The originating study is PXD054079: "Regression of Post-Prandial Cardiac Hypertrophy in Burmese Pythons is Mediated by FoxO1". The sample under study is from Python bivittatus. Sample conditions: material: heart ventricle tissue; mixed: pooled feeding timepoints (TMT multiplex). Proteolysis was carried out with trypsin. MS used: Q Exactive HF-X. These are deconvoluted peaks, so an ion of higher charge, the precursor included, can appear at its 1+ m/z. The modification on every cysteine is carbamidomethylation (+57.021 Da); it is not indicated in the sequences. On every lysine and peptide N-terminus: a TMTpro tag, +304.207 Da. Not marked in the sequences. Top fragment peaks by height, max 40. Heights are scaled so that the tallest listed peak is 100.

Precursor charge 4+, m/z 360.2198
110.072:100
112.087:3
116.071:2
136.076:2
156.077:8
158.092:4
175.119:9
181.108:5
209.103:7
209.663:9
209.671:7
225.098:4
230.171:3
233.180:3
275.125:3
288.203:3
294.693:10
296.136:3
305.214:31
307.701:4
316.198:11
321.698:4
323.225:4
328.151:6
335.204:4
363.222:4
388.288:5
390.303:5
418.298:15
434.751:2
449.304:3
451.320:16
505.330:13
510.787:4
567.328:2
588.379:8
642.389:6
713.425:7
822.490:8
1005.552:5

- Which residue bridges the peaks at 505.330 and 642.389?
  A difference of 137.059 is observed; it matches histidine (H), residue mass 137.059.

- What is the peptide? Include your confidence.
  LSHAHHK
Certainty: high

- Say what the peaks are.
  imm H = 110.072 | internal HA-CO = 181.108 | internal HA = 209.103 | internal SH = 225.098 | internal HH = 275.125 | y2++ = 294.693 | internal SHA = 296.136 | tag ion = 305.214 | b3++ = 321.698 | y3++ = 363.222 | a1 = 390.303 | b1 = 418.298 | y1 = 451.320 | b2 = 505.330 | y6++ = 510.787 | y2 = 588.379 | b3 = 642.389 | b4 = 713.425

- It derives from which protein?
  Pigment epithelium-derived factor (SERPINF1, A0A9F2REC2), residues 352 to 358.

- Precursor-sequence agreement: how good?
  Referenced to the computed m/z of 360.2197, the error is +0.2 ppm.